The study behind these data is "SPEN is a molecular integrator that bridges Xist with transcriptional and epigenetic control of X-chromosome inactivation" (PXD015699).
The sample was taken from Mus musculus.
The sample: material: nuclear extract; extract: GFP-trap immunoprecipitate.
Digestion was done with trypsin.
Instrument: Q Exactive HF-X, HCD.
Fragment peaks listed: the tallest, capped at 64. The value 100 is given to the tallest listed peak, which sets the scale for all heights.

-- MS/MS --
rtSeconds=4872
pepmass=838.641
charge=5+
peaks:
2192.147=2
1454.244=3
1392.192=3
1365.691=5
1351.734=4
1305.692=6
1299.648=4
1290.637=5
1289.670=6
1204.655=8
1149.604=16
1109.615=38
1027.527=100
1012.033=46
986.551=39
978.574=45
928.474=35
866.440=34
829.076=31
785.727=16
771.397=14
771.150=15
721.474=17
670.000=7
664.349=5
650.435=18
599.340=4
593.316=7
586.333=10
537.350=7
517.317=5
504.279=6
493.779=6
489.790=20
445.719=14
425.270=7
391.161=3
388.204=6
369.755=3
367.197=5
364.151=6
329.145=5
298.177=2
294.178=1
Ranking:
* IRGPLLAQEMPTVSVLEYALPQRPLQGPEDDRDLSER [very likely, 90%]
Modifications: none
Formula: C182H298N52O59S
Monoisotopic mass: 4188.1637 Da
Intensity explained: 61%
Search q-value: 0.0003
Species: Mus musculus
Measured neutral mass: 4188.169 Da
Residues the ladder does not order: I1-L5, P11-V13, S14-V15, L16-E17, Y18-L20, P21-D30, R32-D33, L34-R37
Fragment ions: 298.18 is internal PTV, 329.15 is internal AQE, 364.15 is internal EYA, 388.20 is y6^2, 425.27 is b8^2, 445.72 is y7^2, 489.79 is b9^2, 504.28 is y4, 537.35 is b5, 650.44 is b6, 670.00 is y17^3, 721.47 is b7, 785.73 is y20^3, 866.44 is y22^3, 928.47 is y24^3, 978.57 is b9, 1027.53 is y27^3, 1109.62 is b10, 1290.64 is y22-NH3^2, 1392.19 is y24^2